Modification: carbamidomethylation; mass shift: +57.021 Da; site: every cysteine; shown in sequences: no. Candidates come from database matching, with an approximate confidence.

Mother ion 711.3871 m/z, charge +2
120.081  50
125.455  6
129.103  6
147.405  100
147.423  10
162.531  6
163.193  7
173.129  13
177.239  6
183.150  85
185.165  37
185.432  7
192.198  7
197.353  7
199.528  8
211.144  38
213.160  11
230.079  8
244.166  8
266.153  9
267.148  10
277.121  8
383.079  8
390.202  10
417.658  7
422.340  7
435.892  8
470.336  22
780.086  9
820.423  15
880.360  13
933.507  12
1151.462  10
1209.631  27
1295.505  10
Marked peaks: 244.17 = y2+; 820.42 = y7+; 933.51 = y8+; 213.16 = b2+; 129.10 = y1-H2O+; 185.17 = a2+; 390.20 = int. FEL; 120.08 = Imm-F
Ranked matches:
1) LVFELYNDIAPK (good, 90%)
Modifications: none; Molecular formula: C68H104N14O19; Calculated mass: 1420.7602 Da; Intensity explained: 25%; Taxon: Trichoplusia ni; Neutral mass: 1420.760 Da; Order not fixed by the main ion series: L1-V2, F3-E4, Y6-A10, P11-K12

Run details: Species in the dataset: Spodoptera frugiperda and Trichoplusia ni. Conditions of this sample: strain: High Five; material: cells; extract: tryptic peptides, high pH reversed-phase prefractionated; method: MaxQuant Andromeda peak list, HCD FTMS. The enzyme used for digestion was trypsin. Multiply charged fragments may be listed at their singly charged m/z, since the data were charge-deconvoluted.